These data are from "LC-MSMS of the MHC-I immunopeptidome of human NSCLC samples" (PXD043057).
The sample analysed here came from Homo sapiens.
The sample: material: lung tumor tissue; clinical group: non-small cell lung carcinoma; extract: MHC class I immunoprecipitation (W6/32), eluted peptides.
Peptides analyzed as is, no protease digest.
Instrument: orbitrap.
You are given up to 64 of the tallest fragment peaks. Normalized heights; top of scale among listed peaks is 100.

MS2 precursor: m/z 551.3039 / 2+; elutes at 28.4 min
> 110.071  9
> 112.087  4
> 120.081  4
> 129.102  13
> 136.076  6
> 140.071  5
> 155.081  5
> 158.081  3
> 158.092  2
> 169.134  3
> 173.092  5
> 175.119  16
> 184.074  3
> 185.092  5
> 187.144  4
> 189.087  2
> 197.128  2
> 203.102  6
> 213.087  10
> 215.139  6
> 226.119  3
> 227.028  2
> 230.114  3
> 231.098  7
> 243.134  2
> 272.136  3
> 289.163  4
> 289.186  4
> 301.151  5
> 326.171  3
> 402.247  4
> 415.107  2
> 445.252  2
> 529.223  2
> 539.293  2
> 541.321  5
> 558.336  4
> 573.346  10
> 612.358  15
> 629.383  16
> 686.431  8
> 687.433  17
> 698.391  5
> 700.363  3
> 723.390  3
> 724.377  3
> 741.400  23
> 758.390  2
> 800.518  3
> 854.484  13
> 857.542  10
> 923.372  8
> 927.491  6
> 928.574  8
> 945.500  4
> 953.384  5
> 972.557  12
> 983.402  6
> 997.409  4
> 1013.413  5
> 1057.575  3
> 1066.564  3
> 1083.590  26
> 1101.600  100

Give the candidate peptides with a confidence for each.
ETLEARINR (prob. 99%)

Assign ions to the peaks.
immonium R-NH3 at 112.087, y1-NH3 at 158.092, y1 at 175.119, a2 at 203.102, b2-H2O at 213.087, b2 at 231.098, y2-NH3 at 272.136, y2 at 289.163, b3-H2O at 326.171, y3 at 402.247, y4-NH3 at 541.321, y5-NH3 at 612.358, y5 at 629.383, b6 at 700.363, y6-NH3 at 741.400, y7-NH3 at 854.484, b8 at 927.491, y8 at 972.557, prec at 1101.600